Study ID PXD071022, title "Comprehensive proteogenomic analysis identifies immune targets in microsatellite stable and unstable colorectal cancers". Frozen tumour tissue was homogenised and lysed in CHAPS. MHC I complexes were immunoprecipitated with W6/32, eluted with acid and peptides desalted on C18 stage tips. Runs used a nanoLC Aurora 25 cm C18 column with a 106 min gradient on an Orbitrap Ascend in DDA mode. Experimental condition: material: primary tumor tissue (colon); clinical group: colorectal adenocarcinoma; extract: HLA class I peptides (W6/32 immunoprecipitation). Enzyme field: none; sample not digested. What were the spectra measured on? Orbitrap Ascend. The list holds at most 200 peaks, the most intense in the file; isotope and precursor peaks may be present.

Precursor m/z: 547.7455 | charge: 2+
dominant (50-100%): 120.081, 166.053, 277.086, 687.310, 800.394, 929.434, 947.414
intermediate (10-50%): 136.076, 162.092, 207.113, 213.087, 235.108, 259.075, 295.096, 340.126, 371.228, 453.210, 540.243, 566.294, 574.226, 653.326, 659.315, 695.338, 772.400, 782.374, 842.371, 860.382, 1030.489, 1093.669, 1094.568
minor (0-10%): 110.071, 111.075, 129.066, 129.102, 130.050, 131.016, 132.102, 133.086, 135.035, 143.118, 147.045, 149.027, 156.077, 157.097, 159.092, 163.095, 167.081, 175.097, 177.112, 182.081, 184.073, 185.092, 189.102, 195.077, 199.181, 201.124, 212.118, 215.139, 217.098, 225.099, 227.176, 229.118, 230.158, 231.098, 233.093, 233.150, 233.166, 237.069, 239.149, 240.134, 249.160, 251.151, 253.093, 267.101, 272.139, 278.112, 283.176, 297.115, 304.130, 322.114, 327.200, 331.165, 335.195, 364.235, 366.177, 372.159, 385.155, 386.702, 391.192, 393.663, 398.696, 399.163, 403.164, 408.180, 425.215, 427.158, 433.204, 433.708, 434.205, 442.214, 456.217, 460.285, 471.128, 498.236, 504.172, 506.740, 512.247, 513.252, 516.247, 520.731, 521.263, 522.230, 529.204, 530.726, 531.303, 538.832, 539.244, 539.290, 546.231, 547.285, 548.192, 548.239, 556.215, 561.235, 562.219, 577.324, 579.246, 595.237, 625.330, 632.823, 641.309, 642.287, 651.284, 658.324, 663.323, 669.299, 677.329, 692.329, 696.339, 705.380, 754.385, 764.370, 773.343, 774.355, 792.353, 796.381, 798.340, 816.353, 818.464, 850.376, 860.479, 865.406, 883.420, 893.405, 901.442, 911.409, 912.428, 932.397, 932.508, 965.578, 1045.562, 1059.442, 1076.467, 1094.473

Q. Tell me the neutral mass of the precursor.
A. That works out to 1093.476 Da: (m/z − 1.00728) × 2.

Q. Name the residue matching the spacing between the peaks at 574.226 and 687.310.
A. Difference 113.084, in line with leucine or isoleucine (L/I) (residue mass 113.084).

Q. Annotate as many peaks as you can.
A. 110.071 = imm H, 111.075 = imm H 13C, 120.081 = imm F, 166.053 = y1, 199.181 = internal-LI-CO, 207.113 = a2, 217.098 = b2-H2O, 225.099 = internal-DH-CO, 227.176 = internal-LI, 231.098 = y2-CH4SO, 235.108 = b2, 251.151 = internal-HL, 253.093 = internal-DH, 277.086 = y2-H2O, 295.096 = y2, 304.130 = b3-H2O, 322.114 = internal-SDH-H2O, 340.126 = internal-SDH, 364.235 = internal-HLI, 366.177 = internal-DHL, 408.180 = y3, 427.158 = internal-SSDH, 453.210 = internal-SDHL, 456.217 = b8-H2O 2+, 521.263 = y4, 546.231 = a5, 556.215 = b5-H2O, 574.226 = b5, 658.324 = y5, 659.315 = a6, 669.299 = b6-H2O, 687.310 = b6, 772.400 = a7, 773.343 = y6, 796.381 = y7-CH4SO, 800.394 = b7, 842.371 = y7-H2O, 860.382 = y7, 883.420 = y8-CH4SO, 901.442 = a8, 929.434 = b8, 947.414 = y8

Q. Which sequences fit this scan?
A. FSSDHLIEM(ox)
Confidence: confident, 99%

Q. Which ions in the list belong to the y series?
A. y1, y2, y3, y4, y5, y6, y7 and y8.